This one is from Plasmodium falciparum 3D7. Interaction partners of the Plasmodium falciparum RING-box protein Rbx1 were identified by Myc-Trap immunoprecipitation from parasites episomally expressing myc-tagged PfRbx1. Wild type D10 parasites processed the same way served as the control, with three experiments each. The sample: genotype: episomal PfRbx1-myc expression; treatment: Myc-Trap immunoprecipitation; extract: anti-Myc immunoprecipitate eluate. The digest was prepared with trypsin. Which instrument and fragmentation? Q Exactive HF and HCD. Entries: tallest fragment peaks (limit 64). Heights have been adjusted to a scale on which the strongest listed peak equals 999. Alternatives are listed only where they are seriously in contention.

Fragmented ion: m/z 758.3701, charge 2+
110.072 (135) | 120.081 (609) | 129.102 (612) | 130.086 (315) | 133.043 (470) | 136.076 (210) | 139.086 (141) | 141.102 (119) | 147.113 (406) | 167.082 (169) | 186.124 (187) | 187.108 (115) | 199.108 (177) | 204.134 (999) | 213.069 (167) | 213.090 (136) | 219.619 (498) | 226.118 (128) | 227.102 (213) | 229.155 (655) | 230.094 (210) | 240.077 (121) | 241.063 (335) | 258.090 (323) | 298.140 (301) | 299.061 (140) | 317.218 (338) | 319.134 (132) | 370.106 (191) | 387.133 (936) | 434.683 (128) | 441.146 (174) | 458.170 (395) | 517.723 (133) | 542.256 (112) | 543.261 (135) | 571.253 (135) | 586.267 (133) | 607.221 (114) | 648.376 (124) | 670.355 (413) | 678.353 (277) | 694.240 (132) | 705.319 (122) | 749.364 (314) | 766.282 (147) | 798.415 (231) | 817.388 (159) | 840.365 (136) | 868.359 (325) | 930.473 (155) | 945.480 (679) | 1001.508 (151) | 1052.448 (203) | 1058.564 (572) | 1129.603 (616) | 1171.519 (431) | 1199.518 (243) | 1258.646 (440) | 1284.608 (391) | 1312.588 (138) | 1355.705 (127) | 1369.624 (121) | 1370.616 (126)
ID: no reliable match